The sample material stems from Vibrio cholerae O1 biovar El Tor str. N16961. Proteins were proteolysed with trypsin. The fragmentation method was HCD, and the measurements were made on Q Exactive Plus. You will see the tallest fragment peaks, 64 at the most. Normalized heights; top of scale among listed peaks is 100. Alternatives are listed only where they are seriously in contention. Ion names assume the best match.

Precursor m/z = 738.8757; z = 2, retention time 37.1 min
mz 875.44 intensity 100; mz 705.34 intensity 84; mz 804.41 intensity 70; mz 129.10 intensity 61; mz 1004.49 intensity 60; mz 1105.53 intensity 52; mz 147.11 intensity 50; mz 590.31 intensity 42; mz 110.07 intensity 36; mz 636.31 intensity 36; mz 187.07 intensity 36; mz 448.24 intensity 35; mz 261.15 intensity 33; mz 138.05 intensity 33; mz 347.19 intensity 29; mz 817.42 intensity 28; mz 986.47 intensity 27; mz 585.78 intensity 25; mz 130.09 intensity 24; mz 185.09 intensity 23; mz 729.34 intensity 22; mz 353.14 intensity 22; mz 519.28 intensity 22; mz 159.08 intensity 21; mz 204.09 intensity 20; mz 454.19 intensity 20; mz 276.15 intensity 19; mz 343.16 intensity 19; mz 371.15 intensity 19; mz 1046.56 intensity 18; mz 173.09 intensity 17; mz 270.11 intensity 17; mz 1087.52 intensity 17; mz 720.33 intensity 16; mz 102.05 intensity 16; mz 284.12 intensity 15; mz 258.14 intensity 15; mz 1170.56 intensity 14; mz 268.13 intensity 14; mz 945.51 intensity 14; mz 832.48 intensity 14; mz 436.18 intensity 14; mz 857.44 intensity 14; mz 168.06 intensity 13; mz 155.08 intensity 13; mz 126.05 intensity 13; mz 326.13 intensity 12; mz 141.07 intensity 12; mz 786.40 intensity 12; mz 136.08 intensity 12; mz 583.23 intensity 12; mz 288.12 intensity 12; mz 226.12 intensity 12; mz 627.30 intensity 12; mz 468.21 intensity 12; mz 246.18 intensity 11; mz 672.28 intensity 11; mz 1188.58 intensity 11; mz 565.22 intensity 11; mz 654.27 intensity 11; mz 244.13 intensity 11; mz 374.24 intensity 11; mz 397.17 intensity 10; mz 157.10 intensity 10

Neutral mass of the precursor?
The neutral mass is 1475.737 Da, from (m/z − 1.00728) × 2.

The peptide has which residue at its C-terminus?
K, that is, lysine.

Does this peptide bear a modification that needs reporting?
No, none to report.

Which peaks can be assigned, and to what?
102.05 Imm-E | 129.10 y1-H2O | 130.09 y1-NH3 | 147.11 y1 | 155.08 b2-H2O | 173.09 b2 | 244.13 y2-NH3 | 261.15 y2 | 284.12 b3-H2O | 374.24 y3 | 817.42 y6 | 945.51 y7 | 1046.56 y8

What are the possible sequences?
ATEETKWEQINK
Confidence: 0.90

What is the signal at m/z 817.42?
The signal at m/z 817.42 corresponds to y6, namely the last 6 residues (WEQINK), charge 1+.

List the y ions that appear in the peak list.
y1, y2, y3, y6, y7 and y8.

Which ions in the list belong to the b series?
b2.

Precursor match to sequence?
m/z calculated: 738.8701. Resulting error: +7.6 ppm.